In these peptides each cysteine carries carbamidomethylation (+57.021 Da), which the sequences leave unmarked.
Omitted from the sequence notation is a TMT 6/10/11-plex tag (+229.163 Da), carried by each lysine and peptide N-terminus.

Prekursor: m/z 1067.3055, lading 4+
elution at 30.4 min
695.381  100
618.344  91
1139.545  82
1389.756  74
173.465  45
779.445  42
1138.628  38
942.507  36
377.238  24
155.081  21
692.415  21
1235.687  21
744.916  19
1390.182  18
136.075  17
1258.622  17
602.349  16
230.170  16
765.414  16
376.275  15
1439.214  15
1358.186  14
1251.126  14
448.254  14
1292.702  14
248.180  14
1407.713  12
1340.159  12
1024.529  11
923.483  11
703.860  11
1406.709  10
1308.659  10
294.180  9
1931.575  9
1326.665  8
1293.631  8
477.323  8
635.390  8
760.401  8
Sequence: FPGAYSATDPGILVNIHSAM(ox)NNYVVPGPPVYSGGTTK
Estimated confidence: 0.99
Calculated mass: 4265.1873 Da
Share of listed intensity explained: 84%
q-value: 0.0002
From protein: lytic cellulose monooxygenase (C4-dehydrogenating) (CTHT_0022130, G0S408)
Neutral mass: 4265.193 Da
Order taken from the database: P2-A4, S6-A7, P10-G11, L13-N22, P29-V30, G34-T35
Peak annotations: 695.381 y12^2; 618.344 y10^2; 1139.545 b9; 1389.756 y12; 779.445 y6; 1138.628 y9; 942.507 y7; 377.238 b1; 155.081 int PG; 692.415 y5; 1235.687 y10; 744.916 y13^2; 136.075 Imm-Y; 1258.622 b22^2; 602.349 b4; 230.170 tag ion; 765.414 b5; 376.275 y1; 1439.214 b25^2; 448.254 int PGPPV; 1292.702 y11; 1407.713 b12 13C; 1340.159 b23^2; 1024.529 b8; 923.483 b7; 1406.709 b12; 294.180 int PPV; 1293.631 b11; 477.323 y2; 635.390 y4

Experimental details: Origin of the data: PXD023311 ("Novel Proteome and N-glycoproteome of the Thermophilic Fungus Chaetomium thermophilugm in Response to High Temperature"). The specimen is from Thermochaetoides thermophila. Experimental condition: strain: CGMCC 3.17990; material: mycelium; medium: CCM medium; time: 3 days growth; temperature: 30, 50 and 55 °C mixed in one TMT set; fraction: 9. The peptides come from proteins digested with trypsin. Peptides were fragmented with HCD and the spectra were recorded on Q Exactive Plus.